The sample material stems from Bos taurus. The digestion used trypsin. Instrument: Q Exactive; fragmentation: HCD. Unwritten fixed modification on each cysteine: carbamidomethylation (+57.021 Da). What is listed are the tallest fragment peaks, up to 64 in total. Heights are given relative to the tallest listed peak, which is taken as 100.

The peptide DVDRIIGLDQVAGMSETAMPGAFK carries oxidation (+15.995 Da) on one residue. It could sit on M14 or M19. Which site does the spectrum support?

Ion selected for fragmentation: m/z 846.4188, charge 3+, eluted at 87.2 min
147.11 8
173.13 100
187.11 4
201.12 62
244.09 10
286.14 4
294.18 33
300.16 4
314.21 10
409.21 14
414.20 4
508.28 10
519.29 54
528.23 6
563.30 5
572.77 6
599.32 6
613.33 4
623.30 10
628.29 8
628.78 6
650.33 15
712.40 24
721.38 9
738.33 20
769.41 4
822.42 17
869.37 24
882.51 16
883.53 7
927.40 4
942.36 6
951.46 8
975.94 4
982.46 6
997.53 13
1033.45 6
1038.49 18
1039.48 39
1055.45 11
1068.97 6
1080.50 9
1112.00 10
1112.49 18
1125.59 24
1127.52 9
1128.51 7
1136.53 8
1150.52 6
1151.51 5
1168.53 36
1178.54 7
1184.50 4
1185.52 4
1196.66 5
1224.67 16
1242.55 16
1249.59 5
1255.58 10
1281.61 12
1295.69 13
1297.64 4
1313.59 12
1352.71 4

The modification resides on M14; written in full, DVDRIIGLDQVAGM[+15.9949]SETAMPGAFK. Looking at y6 at 650.33, y8 at 822.42 and y10 at 1038.49, the match is with M14, not with M19.

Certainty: 99%
Assignments:
mz,ion
519.29,y5
294.18,y2
1125.59,b10
712.40,b6
1038.49,y10
822.42,y8
1224.67,b11
882.51,b8
1242.55,y12
650.33,y6
1295.69,b12
997.53,b9
1313.59,y13
721.38,y7
147.11,y1
951.46,y9
599.32,b5
563.30,b10++
1249.59,y13-CH4SO
1196.66,a11
769.41,b7
1352.71,b13
1185.52,y11
414.20,int GLDQ
187.11,a2
286.14,int GLD
300.16,b5++
Probably mixed in: TVLSANADHM[+15.9949]AQIEGLMDDVDFK, charge 3, m/z 846.06; its peaks: b2 201.12, b3 314.21, y3 409.21, y4 508.28, y5 623.30, y6 738.33, y7 869.37, y8 982.46, y9 1039.48, b12 1255.58, y11 1281.61